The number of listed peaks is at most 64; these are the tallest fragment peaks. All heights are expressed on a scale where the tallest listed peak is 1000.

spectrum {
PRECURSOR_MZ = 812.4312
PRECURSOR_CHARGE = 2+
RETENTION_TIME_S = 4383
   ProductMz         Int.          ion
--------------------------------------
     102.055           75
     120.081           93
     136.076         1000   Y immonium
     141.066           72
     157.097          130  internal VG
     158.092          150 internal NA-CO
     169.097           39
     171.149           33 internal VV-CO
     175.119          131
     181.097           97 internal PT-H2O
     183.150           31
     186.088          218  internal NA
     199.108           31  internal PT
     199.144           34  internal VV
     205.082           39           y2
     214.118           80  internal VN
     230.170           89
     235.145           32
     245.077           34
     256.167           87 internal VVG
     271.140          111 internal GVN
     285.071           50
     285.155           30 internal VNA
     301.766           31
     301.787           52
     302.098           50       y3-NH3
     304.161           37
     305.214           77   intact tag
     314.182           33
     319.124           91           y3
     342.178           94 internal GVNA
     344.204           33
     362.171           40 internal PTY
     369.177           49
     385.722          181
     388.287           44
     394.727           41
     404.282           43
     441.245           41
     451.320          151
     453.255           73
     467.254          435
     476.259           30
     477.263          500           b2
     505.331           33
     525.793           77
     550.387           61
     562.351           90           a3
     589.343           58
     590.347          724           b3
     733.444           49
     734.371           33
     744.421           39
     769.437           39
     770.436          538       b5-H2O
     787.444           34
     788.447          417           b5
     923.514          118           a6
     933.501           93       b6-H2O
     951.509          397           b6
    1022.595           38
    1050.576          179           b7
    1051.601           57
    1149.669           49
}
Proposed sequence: [TMTpro]-GDIPTYVVGVNAD (0.99)
Calculated monoisotopic mass: 1622.8476 Da; Error: +0.1 ppm; Intensity explained: 69%; Neutral mass: 1622.848 Da; Residues the ladder does not order: G1-D2, P4-T5, V8-V10, A12-D13

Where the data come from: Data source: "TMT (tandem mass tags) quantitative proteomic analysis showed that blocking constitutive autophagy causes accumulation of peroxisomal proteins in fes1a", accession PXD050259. The sample was prepared from Arabidopsis thaliana. Sample details: material: seedlings; medium: MS solid medium. Digestion enzyme: trypsin. Acquisition: HCD on Q Exactive HF.